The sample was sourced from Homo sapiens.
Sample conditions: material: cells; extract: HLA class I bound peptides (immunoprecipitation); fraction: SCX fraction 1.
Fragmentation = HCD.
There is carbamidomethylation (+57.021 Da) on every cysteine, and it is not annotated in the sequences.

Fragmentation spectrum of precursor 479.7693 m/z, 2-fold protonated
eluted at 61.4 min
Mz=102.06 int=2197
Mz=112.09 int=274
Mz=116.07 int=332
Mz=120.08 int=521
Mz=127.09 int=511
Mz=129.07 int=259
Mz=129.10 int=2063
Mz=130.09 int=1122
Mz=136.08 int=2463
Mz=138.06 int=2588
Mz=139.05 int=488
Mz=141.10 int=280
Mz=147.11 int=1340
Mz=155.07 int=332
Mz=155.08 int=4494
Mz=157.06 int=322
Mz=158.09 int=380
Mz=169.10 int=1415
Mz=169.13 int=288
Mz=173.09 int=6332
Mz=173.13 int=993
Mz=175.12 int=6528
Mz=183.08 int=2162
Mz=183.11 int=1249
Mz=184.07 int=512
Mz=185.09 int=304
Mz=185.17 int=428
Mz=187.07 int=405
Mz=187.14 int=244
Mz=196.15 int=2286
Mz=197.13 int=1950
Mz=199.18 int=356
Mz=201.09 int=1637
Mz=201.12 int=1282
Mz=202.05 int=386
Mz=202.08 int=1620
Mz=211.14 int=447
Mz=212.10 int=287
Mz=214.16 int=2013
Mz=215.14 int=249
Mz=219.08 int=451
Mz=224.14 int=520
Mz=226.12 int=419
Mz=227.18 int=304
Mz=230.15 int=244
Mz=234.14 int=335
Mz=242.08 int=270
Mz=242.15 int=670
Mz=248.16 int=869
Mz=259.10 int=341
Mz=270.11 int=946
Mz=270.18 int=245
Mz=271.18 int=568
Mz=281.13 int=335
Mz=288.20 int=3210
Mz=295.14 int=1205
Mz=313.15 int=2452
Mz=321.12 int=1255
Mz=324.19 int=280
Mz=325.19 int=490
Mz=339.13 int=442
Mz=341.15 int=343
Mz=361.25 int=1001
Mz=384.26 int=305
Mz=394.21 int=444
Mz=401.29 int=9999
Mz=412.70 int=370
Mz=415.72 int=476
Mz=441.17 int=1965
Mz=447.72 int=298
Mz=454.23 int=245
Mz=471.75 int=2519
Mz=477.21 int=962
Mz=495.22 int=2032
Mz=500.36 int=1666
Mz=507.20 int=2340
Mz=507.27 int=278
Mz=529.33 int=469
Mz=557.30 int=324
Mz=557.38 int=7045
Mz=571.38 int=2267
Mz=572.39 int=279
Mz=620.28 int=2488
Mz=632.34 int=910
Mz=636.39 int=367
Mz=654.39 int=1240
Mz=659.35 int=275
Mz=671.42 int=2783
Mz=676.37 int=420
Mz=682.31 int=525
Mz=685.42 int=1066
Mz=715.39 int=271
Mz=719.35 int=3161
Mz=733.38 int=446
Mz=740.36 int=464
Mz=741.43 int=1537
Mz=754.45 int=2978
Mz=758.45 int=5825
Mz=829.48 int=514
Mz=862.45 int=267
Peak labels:
* 102.06 = a1
* 112.09 = imm R-NH3
* 158.09 = y1-NH3
* 173.09 = a2
* 175.12 = y1
* 183.08 = b2-H2O
* 184.07 = SN-H2O internal
* 199.18 = LI-CO internal
* 201.09 = b2
* 202.08 = SN internal
* 227.18 = LI internal
* 259.10 = SNG internal
* 270.11 = b3-H2O
* 270.18 = GVL internal
* 271.18 = y2-NH3
* 288.20 = y2
* 384.26 = y3-NH3
* 401.29 = y3
* 441.17 = b5-H2O
* 500.36 = y4
* 557.38 = y5
* 654.39 = y6-NH3
* 671.42 = y6
* 741.43 = y7-NH3
* 758.45 = y7
ID: Q(+0.98)ASNGVLIR
Match probability: 99%
Not ruled out: n/a
Mods: deamidation on Q1; Chemical formula: C40H71N13O14; Calculated monoisotopic mass: 957.5243 Da; Mass error: -0.3 ppm; Bond coverage: 7 of 8; Protein match: Aminopeptidase N (ANPEP, P15144); Species: Homo sapiens; Order taken from the database: Q1-A2